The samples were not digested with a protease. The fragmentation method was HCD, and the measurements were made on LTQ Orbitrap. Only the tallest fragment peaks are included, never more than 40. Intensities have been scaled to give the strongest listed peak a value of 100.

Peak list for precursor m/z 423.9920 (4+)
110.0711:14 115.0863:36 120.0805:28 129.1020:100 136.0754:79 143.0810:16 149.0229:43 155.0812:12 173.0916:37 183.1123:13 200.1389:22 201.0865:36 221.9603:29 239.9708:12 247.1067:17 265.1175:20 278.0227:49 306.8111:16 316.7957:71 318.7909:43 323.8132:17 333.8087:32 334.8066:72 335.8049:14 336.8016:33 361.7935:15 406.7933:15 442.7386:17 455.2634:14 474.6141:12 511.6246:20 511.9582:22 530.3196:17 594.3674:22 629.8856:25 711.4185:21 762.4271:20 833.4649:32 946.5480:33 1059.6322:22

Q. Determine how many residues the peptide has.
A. 15 residues.

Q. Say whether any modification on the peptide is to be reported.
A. Modifications to report: none.

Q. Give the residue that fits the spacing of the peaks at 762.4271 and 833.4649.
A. With a residue mass of 71.0371, alanine (A) matches the gap of 71.0378.

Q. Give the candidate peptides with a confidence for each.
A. AAEYAKLLAKRMKEA
Probability correct: 0.99

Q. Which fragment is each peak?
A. 115.09 -> a2; 136.08 -> imm(Y); 143.08 -> b2; 201.09 -> y2-18; 474.61 -> y12^3; 594.37 -> y10^2; 629.89 -> y11^2; 711.42 -> y12^2; 762.43 -> y6; 833.46 -> y7; 946.55 -> y8

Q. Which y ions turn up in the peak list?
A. y6, y7, y8, y10, y11 and y12.

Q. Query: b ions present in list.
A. b2.

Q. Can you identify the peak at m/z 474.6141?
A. The signal at m/z 474.6141 corresponds to y12^3, namely the last 12 residues (YAKLLAKRMKEA), charge 3+.